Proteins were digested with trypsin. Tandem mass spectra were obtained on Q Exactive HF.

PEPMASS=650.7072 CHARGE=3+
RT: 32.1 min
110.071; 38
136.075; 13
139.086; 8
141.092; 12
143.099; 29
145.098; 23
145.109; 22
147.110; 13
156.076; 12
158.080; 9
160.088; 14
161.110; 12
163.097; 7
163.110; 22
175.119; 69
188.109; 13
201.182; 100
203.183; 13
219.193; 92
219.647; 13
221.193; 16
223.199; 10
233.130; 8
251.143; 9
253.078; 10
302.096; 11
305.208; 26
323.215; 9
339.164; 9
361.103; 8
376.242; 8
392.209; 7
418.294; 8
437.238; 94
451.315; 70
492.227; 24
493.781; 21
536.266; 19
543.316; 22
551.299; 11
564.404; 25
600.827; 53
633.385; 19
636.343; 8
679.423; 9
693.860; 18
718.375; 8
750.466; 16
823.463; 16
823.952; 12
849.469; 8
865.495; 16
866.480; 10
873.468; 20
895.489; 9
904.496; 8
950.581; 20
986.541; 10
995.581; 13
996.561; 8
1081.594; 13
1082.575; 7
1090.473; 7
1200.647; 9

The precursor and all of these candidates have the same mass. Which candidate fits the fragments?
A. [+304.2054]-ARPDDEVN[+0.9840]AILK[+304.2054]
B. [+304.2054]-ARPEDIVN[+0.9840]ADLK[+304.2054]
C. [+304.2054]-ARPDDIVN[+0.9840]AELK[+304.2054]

B ([+304.2054]-ARPEDIVN[+0.9840]ADLK[+304.2054]). Counting the matched b and y ions gives 4 for A, 15 for B and 4 for C.

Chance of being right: 0.99
Annotated peaks: 437.24 = b5²⁺; 451.32 = y1; 600.83 = b8²⁺; 564.40 = y2; 543.32 = b7²⁺; 493.78 = b6²⁺; 873.47 = b5; 693.86 = b10²⁺; 750.47 = y4; 865.50 = y5; 302.10 = int N[+0.9840]AD; 986.54 = b6; 679.42 = y3; 1200.65 = b8; 376.24 = b1; 636.34 = b9²⁺